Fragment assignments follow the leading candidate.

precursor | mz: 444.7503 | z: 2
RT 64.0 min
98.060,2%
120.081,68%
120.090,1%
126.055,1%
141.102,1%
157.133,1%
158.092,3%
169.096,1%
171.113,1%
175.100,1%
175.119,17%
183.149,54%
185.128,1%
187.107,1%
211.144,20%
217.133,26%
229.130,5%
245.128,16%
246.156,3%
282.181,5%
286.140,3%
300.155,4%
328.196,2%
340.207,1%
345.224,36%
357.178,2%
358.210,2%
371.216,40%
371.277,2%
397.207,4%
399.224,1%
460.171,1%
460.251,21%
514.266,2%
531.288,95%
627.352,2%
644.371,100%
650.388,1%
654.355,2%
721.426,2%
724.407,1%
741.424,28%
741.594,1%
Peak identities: 175.119 is y1 +R, 246.156 is y2 +A, 345.224 is y3 +V, 460.251 is y4 +D, 531.288 is y5 +A, 644.371 is y6 +L, 741.424 is y7 +P, 371.216 is y7 2+, 245.128 is b2 +FP, 358.210 is b3 +L, 158.092 is y1-NH3, 229.130 is y2-NH3, 328.196 is y3-NH3, 514.266 is y5-NH3, 217.133 is a2, 157.133 is internal LA-CO, 171.113 is internal VA, 183.149 is internal PL-CO, 185.128 is internal LA, 211.144 is internal PL, 282.181 is internal PLA, 286.140 is internal ADV, 300.155 is internal LAD, 357.178 is internal ADVA, 397.207 is internal PLAD, 399.224 is internal LADV, 120.081 is imm F
What it could be:
1. FPLADVAR, probability 0.99
Mods: none; Calculated mass: 887.4865 Da; Precursor mass error: -0.5 ppm; Share of listed intensity explained: 96%; Backbone bonds with an ion: 7 of 7; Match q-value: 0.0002; Source protein: Quinone oxidoreductase, NADPH-dependent (qor, Q1LRZ3); Neutral mass: 887.486 Da; Stretches of unproven order: none

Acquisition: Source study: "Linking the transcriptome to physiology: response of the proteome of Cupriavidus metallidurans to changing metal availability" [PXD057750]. The sample material stems from Cupriavidus metallidurans CH34. Experimental condition: medium: Tris-buffered mineral salt medium with sodium gluconate. Peptides were produced with trypsin as the protease. Recorded with HCD fragmentation (instrument: Orbitrap Exploris 480).